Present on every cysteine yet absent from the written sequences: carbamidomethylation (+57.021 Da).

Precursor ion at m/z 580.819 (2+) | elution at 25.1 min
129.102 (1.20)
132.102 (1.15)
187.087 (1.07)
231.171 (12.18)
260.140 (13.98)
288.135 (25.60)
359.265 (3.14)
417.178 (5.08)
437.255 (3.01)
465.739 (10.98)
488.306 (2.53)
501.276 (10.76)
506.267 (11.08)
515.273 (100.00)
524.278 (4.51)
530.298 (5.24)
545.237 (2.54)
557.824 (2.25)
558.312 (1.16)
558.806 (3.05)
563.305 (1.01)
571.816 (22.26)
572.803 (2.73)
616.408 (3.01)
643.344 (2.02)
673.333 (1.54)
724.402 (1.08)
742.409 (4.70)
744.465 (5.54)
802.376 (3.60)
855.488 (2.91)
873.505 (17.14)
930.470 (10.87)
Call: TWEQKEKVL
Reliability: almost certain, 99%
Chemical formula: C53H85N13O16 | Bond coverage: 8 of 8 | Observed mass: 1159.623 Da
Fragment assignments: 515.273 b_8 2+; 288.135 b_2; 571.816 p-H2O 2+; 873.505 y_7; 260.140 a_2; 231.171 y_2; 506.267 b_8-H2O 2+; 465.739 b_7 2+; 930.470 b_7; 744.465 y_6; 530.298 y_8 2+; 417.178 b_3; 802.376 b_6; 359.265 y_3; 437.255 y_7 2+; 616.408 y_5; 855.488 y_7-H2O; 545.237 b_4; 488.306 y_4; 673.333 b_5; 132.102 y_1

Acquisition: The sample: run type: standard. MS2 fragmentation method: HCD. Sample: chemically synthesised peptides.